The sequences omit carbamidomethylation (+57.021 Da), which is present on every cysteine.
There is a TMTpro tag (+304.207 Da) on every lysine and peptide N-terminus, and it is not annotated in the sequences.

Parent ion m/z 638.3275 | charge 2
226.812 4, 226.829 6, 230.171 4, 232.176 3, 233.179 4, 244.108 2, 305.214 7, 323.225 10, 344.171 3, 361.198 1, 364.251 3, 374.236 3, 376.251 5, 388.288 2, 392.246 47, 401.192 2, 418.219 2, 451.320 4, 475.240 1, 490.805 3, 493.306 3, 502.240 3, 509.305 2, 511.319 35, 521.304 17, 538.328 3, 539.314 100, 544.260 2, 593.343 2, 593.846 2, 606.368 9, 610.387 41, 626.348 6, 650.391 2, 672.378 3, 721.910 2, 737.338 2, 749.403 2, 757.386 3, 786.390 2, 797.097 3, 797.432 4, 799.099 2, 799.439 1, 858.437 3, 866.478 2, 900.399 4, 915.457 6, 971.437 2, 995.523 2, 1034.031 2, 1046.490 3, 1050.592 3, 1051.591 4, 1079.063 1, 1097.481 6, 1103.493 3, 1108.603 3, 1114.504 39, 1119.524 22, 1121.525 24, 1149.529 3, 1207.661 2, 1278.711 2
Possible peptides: {"AYSMTGWR": "99%"}
Precursor error: +0.2 ppm | Matched intensity: 40% | Protein match: Aspartate aminotransferase (aspC, Q6MQ59) | Organism: Bdellovibrio bacteriovorus | Observed mass: 1274.640 Da | Residues the ladder does not order: W7-R8
Peak identities: 361.198 y2 +WR, 418.219 y3 +G, 737.338 y6 +SMT, 900.399 y7 +Y, 376.251 b1 +A, 539.314 b2 +Y, 626.348 b3 +S, 757.386 b4 +M, 858.437 b5 +T, 915.457 b6 +G, 344.171 y2-NH3, 401.192 y3-NH3, 502.240 y4-NH3, 521.304 b2-H2O, 511.319 a2, 305.214 whole tag

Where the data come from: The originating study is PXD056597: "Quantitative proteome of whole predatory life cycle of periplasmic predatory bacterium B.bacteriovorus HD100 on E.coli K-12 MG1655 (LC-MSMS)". The sample was obtained from Bdellovibrio bacteriovorus HD100. Sample conditions: strain: HD100 and K-12 MG1655; material: cell pellet; genotype: wild type; medium: Ca/HEPES buffer. Proteins were digested with trypsin. The instrument in this experiment was Orbitrap Fusion Lumos.